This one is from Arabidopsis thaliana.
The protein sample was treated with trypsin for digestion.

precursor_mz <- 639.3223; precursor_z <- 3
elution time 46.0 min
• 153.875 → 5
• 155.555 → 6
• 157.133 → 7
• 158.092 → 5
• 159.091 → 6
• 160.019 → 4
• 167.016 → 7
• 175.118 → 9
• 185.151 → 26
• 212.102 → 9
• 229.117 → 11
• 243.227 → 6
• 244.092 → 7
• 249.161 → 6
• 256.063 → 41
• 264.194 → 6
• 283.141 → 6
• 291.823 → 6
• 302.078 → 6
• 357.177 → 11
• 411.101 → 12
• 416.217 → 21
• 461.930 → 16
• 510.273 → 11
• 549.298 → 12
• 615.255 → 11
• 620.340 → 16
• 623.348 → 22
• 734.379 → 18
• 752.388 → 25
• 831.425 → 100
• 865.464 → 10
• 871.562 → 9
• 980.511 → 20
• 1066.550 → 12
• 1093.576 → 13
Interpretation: GEGMQLDQLIPNASLSSR
Confidence: strong
Modified residues: none
Molecular formula: C79H134N24O29S
Monoisotopic mass: 1914.9469 Da
Explained intensity: 39%
Backbone bonds with an ion: 6 of 17
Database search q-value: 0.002
Observed mass: 1914.945 Da
What each peak is: [(158.092, "y1-NH3"), (175.118, "y1"), (244.092, "b3"), (283.141, "internal PNA"), (357.177, "internal QLD"), (416.217, "y8++"), (549.298, "y5"), (620.340, "y6"), (734.379, "y7"), (831.425, "y8")]